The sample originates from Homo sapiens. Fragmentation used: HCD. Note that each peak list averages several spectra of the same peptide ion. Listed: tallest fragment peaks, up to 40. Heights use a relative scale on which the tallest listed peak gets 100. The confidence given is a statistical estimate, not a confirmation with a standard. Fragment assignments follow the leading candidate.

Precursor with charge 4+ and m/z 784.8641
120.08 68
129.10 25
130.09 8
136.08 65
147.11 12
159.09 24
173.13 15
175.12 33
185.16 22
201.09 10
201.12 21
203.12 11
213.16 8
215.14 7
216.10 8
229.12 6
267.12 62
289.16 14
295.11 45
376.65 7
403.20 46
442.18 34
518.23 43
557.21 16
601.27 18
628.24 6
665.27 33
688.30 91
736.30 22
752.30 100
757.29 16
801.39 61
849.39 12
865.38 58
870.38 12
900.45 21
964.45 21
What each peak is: y1 175.12, y2 289.16, y3 403.20, y4 518.23, y5 665.27, y6 752.30, y6++ 376.65, y7 865.38, y8 964.45, y5-CH4SO 601.27, y6-CH4SO 688.30, y7-CH4SO 801.39, y8-CH4SO 900.45
Match: C(cam)LC(cam)EGEITQIQSHISDTSIVLSM(ox)DNNR
Confidence in the match: probable
Other possibilities: none
Modifications: carbamidomethylation on C1, carbamidomethylation on C3 and oxidation on M23
Molecular formula: C126H210N38O49S3
Monoisotopic mass: 3135.4271 Da
Explained intensity: 51%
Bonds covered: 8 of 26